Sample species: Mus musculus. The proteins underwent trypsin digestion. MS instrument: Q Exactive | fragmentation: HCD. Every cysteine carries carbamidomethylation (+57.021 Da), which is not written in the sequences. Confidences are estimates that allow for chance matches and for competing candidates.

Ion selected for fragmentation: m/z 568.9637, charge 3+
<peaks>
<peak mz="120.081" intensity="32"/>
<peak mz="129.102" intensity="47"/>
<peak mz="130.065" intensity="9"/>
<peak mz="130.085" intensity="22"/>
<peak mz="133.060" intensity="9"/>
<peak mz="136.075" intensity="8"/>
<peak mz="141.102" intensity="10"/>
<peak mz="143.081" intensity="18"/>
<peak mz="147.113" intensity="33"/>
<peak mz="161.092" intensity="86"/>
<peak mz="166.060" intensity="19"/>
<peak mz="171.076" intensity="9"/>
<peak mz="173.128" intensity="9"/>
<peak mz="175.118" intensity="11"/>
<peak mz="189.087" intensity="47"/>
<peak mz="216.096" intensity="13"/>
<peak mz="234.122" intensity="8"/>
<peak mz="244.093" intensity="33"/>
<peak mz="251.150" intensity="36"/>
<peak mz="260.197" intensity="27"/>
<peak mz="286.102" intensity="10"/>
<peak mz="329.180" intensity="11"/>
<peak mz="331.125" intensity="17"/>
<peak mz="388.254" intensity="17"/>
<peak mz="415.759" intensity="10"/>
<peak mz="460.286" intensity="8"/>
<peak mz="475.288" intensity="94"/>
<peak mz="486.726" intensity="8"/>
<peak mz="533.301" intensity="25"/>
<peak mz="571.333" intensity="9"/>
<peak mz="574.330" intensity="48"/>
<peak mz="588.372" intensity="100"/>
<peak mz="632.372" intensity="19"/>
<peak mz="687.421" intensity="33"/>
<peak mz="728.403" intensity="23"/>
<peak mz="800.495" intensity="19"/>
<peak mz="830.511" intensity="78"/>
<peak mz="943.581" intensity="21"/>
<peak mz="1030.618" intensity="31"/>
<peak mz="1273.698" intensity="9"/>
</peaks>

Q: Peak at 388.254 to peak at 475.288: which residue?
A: The observed gap, 87.034, agrees with the residue mass of serine (S), 87.032.

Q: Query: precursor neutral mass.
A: The value is 1703.869 Da, the product of (m/z − 1.00728) and 3.

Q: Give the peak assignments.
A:
y(1)-H2O	129.102
y(1)-NH3	130.085
y(1)	147.113
a(2)	161.092
b(2)-H2O	171.076
b(2)	189.087
int. QS	216.096
int. DQ	244.093
y(2)	260.197
b(3)-H2O	286.102
int. QSL	329.180
int. SDQ	331.125
y(3)	388.254
y(6)++	415.759
y(4)	475.288
y(9)-NH3++	571.333
y(5)	588.372
y(6)	830.511
y(8)	1030.618
y(10)	1273.698

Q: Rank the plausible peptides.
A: TSDQDQSLK[GG]ISQLK
How sure: very strong
Close rivals: none close